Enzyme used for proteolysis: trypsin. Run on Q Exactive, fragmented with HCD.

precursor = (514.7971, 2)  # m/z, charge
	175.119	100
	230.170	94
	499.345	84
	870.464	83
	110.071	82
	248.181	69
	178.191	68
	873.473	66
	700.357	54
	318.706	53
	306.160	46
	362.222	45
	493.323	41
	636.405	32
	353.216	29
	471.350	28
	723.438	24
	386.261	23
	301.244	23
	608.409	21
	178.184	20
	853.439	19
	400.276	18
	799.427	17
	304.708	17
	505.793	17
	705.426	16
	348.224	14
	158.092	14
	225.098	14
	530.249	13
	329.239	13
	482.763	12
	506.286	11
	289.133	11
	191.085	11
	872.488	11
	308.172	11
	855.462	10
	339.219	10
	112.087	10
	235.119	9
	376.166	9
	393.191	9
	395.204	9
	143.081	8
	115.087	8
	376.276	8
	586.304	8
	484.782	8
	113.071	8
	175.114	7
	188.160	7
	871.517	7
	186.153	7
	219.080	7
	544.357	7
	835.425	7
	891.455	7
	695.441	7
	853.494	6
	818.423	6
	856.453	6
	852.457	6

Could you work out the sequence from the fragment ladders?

Taking the precursor at m/z 514.7971 with its charge of 2+, we get a neutral mass of 1027.580 Da.

y ions, from the C-terminus, starting at water plus a proton (19.018):
y1 175.119: +156.101 = R
y2 306.160: +131.041 = M
y3 393.191: +87.031 = S
y4 530.249: +137.058 = H
y6 700.357: +170.108 = a gap, perhaps A + V, or G + L/I
Spacing between the final y ion and MH+: 328.23 = V with the terminal +229.16

With a proton (1.007) as the starting point, the b ladder from the N-terminus reads:
b1 329.239: +328.232 = V with the terminal +229.16
b2 386.261: +57.022 = G
b3 499.345: +113.084 = L/I
b4 636.405: +137.060 = H
b5 723.438: +87.033 = S
Last b ion to MH+ minus water: 287.14 = a gap, perhaps M + R, or T + W

The spectrum is assigned to [TMT6plex]-VGLHSMR, calculated mass 1027.580 Da. The masses do not tell L from I, so that choice is not read from the ladders.

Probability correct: 99%
Peak assignments:
- y1+ +R, 175.119
- y2+ +M, 306.160
- y3+ +S, 393.191
- y4+ +H, 530.249
- y6+ +GL, 700.357
- b1+ +[TMT6plex]-V, 329.239
- b2+ +G, 386.261
- b3+ +L, 499.345
- b4+ +H, 636.405
- b4++, 318.706
- b5+ +S, 723.438
- b5++, 362.222
- y1-NH3+, 158.092
- y2-NH3+, 289.133
- y3-NH3+, 376.166
- b5-H2O+, 705.426
- b5-H2O++, 353.216
- a1+, 301.244
- a3+, 471.350
- a4+, 608.409
- a5+, 695.441
- precursor-H2O++, 505.793
- precursor-NH3++, 506.286
- internal SM-CO, 191.085
- internal SM, 219.080
- internal HS, 225.098
- internal GLH, 308.172
- internal GLHS, 395.204
- Imm-H, 110.071
- Imm-R-NH3, 112.087
- cleaved tag, 230.170